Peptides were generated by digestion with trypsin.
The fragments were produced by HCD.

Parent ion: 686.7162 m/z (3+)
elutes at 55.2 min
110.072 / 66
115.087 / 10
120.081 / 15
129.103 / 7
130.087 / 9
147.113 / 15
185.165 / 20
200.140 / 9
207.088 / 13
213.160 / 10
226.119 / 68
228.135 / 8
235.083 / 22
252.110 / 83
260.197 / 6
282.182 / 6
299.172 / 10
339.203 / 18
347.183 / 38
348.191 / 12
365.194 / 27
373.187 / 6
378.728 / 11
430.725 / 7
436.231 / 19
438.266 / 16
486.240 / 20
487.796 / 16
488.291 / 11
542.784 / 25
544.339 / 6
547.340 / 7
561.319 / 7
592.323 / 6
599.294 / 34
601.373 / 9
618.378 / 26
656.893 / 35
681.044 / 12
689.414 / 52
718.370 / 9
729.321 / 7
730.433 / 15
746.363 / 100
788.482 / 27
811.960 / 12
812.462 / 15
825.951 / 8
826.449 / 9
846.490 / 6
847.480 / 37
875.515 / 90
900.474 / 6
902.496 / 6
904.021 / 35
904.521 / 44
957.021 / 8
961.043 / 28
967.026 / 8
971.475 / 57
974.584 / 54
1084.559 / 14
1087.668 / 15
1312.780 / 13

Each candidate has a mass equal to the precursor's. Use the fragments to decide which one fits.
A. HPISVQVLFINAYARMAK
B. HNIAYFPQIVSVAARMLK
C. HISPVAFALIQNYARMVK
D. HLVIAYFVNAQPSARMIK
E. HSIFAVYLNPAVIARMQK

Which one? B, HNIAYFPQIVSVAARMLK. Series b and y, matched ions: 3 for A, 29 for B, 3 for C, 5 for D and 2 for E.

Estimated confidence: 0.99
Peak annotations:
immonium H 110.072
immonium F 120.081
y1-18 129.103
y1-17 130.087
y1 147.113
int IV-28 185.165
int NI-28 200.140
int IV 213.160
int PQ 226.119
int NI 228.135
b2-17 235.083
b2 252.110
y2 260.197
int NIA 299.172
int PQI 339.203
b3-18 347.183
int IAY 348.191
b3 365.194
int FPQ 373.187
b4 436.231
y8^2+ 438.266
b8^2+ 486.240
y9^2+ 487.796
b9^2+ 542.784
y10^2+ 544.339
y4 547.340
b10^2+ 592.323
b5 599.294
y5 618.378
y12^2+ 656.893
precursor-17^3+ 681.044
y6 689.414
a6 718.370
y13^2+ 730.433
b6 746.363
y7 788.482
y14^2+ 811.960
y14^2+ isotope 812.462
y15^2+ 847.480
y8 875.515
y16^2+ 904.021
y16^2+ isotope 904.521
y17^2+ 961.043
b8 971.475
y9 974.584
b9 1084.559
y10 1087.668
y12 1312.780